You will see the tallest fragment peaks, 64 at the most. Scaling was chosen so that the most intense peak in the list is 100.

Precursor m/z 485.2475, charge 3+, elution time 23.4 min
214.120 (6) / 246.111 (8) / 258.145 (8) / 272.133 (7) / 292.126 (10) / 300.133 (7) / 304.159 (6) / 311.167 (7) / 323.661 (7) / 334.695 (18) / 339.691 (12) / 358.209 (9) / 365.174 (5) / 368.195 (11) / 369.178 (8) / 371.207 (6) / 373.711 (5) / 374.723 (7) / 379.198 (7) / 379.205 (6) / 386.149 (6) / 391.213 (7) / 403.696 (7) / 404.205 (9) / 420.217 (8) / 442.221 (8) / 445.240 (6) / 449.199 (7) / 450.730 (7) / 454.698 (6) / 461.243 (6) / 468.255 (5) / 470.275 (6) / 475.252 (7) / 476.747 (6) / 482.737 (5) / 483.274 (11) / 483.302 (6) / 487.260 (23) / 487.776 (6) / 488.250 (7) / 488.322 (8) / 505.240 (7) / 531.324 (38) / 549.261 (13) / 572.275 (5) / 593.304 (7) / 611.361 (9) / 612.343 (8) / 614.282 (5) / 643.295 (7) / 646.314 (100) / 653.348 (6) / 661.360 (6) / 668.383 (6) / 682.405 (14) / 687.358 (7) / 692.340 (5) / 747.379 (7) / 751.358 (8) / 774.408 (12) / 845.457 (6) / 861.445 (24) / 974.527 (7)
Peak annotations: {"y(4)": 420.217, "y(5)": 549.261, "y(6)": 646.314, "y(6) 2+": 323.661, "y(7)": 774.408, "y(8)": 861.445, "y(9)": 974.527, "y(9) 2+": 487.776, "b(3)": 246.111, "b(6)": 593.304, "y(7)-NH3 2+": 379.198}
Best hit: STGFSLSKPESSAR (99%)
Mods: none; Calculated monoisotopic mass: 1452.7209 Da; Matched intensity: 32%; Bonds covered: 7 of 13; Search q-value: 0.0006; Precursor neutral mass: 1452.721 Da; Order not shown by the fragments: S1-G3, F4-S5, S11-R14

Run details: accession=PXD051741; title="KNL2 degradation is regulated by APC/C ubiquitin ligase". Organism: Arabidopsis thaliana. Sample conditions: extract: IgG bead affinity purification, in-gel tryptic digest. Peptides were generated by digestion with trypsin. Acquisition instrument: maXis.